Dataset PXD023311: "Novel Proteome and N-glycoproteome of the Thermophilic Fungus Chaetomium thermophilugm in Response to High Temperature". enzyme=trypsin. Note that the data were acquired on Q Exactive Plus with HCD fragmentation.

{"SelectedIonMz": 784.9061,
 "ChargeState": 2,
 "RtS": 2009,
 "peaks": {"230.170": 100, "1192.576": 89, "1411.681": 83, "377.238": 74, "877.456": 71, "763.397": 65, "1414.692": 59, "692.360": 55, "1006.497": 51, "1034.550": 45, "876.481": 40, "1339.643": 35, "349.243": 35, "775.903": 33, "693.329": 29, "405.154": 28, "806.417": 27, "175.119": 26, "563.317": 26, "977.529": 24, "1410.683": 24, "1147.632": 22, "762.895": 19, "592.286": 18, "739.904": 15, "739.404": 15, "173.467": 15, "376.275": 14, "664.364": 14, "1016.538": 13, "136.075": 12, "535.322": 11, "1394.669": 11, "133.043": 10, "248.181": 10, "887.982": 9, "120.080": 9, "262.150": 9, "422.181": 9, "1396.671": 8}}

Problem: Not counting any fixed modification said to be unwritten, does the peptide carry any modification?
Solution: Yes, the peptide carries a TMT 6/10/11-plex tag on the N-terminus and carbamidomethylation on C9.

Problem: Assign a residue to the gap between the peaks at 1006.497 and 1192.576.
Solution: It works out to 186.079, which fits tryptophan (W) (residue mass 186.079).

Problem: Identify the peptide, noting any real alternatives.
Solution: [TMT6plex]-FWEALTGIC[Carbamidomethyl]SR (0.99)

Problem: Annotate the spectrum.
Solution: y1 +R = 175.119, y2 +S = 262.150, y3 +C[Carbamidomethyl] = 422.181, y5 +GI = 592.286, y6 +T = 693.329, y7 +L = 806.417, y8 +A = 877.456, y9 +E = 1006.497, y10 +W = 1192.576, b1 +[TMT6plex]-F = 377.238, b2 +W = 563.317, b3 +E = 692.360, b4 +A = 763.397, b5 +L = 876.481, b6 +T = 977.529, b7 +G = 1034.550, b8 +I = 1147.632, y3-NH3 = 405.154, b7-H2O = 1016.538, a1 = 349.243, a2 = 535.322, a3 = 664.364, precursor-H2O++ = 775.903, immonium F = 120.080, immonium C(cam) = 133.043, whole tag = 230.170

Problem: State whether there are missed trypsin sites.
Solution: There are none.

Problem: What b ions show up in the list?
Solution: b1, b2, b3, b4, b5, b6, b7 and b8.